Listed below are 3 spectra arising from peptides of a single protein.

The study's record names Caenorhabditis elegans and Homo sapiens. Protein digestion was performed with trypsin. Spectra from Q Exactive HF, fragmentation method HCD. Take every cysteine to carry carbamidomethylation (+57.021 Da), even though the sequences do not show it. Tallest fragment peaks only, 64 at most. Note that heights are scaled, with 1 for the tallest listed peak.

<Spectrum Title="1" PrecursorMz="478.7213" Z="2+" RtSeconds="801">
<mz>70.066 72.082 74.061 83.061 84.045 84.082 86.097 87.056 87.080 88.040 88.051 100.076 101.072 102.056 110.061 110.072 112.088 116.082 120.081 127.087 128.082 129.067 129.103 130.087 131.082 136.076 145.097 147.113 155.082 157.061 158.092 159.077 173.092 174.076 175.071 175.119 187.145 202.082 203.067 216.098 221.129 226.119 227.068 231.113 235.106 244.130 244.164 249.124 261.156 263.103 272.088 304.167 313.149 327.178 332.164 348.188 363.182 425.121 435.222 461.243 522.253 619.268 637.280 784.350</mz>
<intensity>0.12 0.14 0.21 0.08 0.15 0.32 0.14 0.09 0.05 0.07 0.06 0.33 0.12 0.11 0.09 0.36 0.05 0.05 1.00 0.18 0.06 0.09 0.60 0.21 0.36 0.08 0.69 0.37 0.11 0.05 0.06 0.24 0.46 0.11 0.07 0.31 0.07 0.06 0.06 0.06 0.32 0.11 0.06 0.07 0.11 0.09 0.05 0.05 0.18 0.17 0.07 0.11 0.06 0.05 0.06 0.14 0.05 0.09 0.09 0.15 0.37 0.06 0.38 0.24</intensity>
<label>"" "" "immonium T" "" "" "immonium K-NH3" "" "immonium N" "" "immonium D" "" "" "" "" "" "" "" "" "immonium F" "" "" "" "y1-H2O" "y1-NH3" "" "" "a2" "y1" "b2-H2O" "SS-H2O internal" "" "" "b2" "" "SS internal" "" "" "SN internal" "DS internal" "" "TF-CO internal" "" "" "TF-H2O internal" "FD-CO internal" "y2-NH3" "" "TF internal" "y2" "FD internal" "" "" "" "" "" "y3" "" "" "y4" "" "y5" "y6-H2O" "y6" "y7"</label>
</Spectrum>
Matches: {"ATFDSSSNK": "99%"}

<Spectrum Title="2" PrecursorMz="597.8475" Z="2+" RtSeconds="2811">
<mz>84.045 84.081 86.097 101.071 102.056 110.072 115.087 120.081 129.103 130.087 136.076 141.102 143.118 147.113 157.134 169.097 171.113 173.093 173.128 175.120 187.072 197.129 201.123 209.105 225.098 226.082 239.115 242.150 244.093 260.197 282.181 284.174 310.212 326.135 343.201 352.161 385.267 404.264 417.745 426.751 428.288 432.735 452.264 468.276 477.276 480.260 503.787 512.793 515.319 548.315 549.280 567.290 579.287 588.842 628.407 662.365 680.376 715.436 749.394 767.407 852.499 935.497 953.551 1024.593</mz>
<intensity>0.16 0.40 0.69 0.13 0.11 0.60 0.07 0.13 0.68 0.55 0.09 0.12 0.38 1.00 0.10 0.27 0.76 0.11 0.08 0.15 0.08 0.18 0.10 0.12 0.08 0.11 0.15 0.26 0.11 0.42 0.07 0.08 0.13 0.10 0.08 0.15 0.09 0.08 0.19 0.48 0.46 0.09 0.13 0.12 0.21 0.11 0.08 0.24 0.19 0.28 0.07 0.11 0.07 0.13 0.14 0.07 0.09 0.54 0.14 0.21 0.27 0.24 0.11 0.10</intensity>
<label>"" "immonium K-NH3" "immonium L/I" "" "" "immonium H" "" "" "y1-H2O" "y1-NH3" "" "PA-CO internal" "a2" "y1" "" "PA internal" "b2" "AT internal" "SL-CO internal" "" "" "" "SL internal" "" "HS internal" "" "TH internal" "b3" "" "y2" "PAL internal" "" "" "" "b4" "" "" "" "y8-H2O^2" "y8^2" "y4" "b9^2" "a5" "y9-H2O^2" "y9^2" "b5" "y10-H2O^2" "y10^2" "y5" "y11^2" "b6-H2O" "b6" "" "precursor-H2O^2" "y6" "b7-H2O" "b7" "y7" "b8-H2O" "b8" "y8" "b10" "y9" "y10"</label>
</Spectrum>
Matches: {"VAATHSLSPALK": "99%"}

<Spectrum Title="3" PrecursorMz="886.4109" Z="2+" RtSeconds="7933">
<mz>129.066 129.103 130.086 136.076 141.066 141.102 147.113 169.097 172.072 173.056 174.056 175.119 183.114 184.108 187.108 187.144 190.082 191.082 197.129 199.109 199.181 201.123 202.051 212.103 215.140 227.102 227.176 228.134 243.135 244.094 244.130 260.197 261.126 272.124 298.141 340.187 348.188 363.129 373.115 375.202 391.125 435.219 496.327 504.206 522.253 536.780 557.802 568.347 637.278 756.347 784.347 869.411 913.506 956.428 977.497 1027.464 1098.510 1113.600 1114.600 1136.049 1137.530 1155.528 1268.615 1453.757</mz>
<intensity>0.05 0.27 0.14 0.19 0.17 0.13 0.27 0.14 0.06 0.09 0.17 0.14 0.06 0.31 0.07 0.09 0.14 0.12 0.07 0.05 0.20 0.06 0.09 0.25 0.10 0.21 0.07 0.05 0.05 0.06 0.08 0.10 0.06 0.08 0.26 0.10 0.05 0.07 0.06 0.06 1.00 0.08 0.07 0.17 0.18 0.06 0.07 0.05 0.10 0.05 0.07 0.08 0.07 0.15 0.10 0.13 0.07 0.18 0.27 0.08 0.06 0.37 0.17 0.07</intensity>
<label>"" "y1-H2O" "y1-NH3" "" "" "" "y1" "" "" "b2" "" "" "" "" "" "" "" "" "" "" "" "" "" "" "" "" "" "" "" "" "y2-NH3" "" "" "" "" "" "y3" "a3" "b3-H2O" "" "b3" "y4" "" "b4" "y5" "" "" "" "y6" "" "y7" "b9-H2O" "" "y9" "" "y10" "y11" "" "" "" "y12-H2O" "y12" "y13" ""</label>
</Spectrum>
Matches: {"DGW(diox)LIGAAATFDSSSNK": "90%"}

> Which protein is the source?
Probable voltage-dependent anion-selective channel (vdac-1, Q21752, Caenorhabditis elegans).

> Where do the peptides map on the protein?
DGWLIGAAATFDSSSNK (147-163), ATFDSSSNK (155-163), VAATHSLSPALK (245-256).

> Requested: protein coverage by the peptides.
10% of the protein: 29 of 283 residues.